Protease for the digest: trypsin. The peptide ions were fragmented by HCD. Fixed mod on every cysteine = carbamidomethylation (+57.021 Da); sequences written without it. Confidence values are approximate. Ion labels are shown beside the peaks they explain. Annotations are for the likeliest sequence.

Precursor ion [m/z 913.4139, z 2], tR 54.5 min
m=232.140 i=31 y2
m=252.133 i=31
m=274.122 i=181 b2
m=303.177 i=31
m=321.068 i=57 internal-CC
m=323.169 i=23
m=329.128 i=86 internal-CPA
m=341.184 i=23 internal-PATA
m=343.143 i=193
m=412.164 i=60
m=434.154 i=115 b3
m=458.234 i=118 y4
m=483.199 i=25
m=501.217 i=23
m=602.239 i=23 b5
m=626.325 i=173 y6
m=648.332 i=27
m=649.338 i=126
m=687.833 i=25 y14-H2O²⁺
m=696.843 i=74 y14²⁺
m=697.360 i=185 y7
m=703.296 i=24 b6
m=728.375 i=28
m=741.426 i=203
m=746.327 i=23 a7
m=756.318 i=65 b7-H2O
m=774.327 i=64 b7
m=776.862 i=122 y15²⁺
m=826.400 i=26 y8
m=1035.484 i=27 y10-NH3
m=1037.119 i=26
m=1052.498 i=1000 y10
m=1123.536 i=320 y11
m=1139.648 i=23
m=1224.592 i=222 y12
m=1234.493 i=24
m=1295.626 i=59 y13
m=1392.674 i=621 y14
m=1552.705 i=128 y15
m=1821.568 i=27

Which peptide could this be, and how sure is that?
LCCPATAPQ[Deamidated]EAPAPEGR
Conf.: almost certain
Other candidates: nothing close

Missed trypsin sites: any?
No.

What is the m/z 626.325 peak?
That peak, m/z 626.325, is y6: the last 6 residues (PAPEGR), charge 1+.